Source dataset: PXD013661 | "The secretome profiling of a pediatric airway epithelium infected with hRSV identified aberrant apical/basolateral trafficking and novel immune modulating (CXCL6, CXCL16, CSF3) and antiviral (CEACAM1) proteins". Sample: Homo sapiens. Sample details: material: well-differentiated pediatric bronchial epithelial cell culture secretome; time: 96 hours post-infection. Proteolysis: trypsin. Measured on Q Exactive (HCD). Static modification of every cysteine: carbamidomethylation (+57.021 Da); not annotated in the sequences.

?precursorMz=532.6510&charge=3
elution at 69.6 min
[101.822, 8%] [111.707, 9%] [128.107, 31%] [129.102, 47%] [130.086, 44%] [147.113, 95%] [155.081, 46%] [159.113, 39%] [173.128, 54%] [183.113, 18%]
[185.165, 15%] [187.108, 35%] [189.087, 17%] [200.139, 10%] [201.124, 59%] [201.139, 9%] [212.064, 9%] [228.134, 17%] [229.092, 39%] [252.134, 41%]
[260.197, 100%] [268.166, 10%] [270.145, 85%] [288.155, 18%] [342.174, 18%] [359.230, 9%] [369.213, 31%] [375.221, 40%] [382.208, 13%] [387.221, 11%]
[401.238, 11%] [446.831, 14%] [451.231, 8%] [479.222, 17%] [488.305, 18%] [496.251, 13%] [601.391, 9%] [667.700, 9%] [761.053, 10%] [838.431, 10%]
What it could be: {"VTSVIPGLNNIIDIK": "firm, 99%"}
Modifications: none | Molecular formula: C72H126N18O22 | Monoisotopic mass: 1594.9294 Da | Precursor error: +1.1 ppm | Explained intensity: 83% | Cleavages seen: 8 of 14 | Protein match: BPI fold-containing family A member 1 (BPIFA1, Q9NP55) | Taxon: Homo sapiens | Precursor neutral mass: 1594.931 Da
What each peak is:
* 129.102 = y1-H2O
* 130.086 = y1-NH3
* 147.113 = y1
* 155.081 = internal PG
* 159.113 = internal SV-CO
* 173.128 = a2
* 183.113 = b2-H2O
* 187.108 = internal SV
* 189.087 = internal TS
* 200.139 = internal LN-CO
* 201.124 = b2
* 228.134 = internal LN
* 229.092 = internal NN
* 260.197 = y2
* 268.166 = internal IPG
* 270.145 = b3-H2O
* 288.155 = b3
* 342.174 = internal LNN
* 359.230 = a4
* 369.213 = b4-H2O
* 375.221 = y3
* 382.208 = internal PGLN
* 387.221 = b4
* 401.238 = internal TSVI
* 488.305 = y4
* 496.251 = internal PGLNN
* 601.391 = y5